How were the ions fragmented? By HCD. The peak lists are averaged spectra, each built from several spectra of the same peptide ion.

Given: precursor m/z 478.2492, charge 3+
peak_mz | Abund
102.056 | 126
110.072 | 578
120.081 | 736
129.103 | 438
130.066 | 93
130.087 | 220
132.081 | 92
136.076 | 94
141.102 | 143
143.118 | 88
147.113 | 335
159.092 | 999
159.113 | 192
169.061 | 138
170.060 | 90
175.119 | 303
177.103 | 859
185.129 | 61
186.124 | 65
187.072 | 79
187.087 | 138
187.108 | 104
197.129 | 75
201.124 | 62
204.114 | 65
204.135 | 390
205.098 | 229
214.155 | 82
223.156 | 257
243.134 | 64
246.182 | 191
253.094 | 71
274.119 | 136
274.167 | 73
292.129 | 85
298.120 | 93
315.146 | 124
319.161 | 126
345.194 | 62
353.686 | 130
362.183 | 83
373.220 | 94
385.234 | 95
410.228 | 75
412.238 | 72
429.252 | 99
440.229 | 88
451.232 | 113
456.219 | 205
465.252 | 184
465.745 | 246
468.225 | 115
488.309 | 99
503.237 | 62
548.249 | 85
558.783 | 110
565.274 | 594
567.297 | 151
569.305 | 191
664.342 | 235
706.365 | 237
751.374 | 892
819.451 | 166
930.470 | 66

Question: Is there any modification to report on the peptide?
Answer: No, nothing to report.

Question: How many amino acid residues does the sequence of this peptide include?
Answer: The peptide is 12 residues long.

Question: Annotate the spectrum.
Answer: immonium W (159.092) | immonium H (110.072) | y1-H2O (129.103) | y2 (204.135) | y1 (147.113) | y8-NH3²⁺ (465.745) | y6 (706.365) | y1-NH3 (130.087) | y4 (456.219) | y5 (569.305) | y8-H2O²⁺ (465.252) | y7 (819.451) | y9²⁺ (567.297) | b2-H2O (169.061) | y6²⁺ (353.686) | a1 (102.056) | y3 (319.161) | b4-H2O (468.225) | y9-NH3²⁺ (558.783) | y2-NH3 (187.108) | b2 (187.072) | y7²⁺ (410.228) | y2-H2O (186.124) | int(HLHD) (503.237)

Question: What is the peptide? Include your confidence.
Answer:
1. EGLWQIHLHDGK, probability 0.99

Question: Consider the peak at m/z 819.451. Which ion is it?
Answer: m/z 819.451 is identified as y7, representing the last 7 residues (IHLHDGK), charge 1+.

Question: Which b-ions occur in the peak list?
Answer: b2.

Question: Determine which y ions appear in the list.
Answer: y1, y2, y3, y4, y5, y6, y7 and y9.